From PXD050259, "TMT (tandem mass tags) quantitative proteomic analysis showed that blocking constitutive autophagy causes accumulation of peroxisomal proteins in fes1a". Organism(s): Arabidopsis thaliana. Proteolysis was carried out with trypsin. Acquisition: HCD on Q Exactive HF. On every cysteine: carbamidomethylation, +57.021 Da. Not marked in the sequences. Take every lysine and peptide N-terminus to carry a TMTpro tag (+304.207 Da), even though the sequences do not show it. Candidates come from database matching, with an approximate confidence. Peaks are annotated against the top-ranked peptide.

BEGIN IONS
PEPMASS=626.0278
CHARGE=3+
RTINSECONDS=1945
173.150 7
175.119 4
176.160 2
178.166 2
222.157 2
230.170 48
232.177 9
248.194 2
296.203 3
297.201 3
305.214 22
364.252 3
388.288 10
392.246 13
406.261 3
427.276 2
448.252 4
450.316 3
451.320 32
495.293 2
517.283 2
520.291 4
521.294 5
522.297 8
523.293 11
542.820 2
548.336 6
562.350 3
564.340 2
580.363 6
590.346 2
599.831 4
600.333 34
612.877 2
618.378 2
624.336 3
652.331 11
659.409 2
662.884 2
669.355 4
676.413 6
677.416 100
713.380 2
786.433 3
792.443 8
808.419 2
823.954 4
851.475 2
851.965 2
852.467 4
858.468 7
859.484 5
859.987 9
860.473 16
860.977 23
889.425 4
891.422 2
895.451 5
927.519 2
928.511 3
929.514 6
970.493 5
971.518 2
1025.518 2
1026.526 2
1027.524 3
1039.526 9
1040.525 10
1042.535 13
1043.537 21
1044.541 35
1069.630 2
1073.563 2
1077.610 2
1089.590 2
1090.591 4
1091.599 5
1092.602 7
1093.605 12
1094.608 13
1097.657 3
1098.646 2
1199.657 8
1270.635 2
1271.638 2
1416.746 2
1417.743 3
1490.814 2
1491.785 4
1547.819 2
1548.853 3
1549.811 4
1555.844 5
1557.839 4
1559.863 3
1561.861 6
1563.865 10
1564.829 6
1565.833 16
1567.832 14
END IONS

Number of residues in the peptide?
A total of 8 residues.

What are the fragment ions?
y1 451.32
y2 580.36
y3 677.42
y4 792.44
y5(2+) 612.88
b1 392.25
b3 652.33
b4(2+) 542.82
b5 1199.66
b5(2+) 600.33
b7(2+) 713.38
y2-H2O 562.35
y3-H2O 659.41
a1 364.25
a2 495.29
a3 624.34
internal-MEKD 808.42
tag ion 305.21

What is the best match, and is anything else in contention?
SMEKDPEK (prob. 99%)

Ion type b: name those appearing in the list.
b1, b3, b4, b5 and b7.

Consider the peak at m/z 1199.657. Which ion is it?
That peak, m/z 1199.657, is b5: the first 5 residues (SMEKD), charge 1+.

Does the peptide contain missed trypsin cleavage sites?
Total missed: 1 (after K4).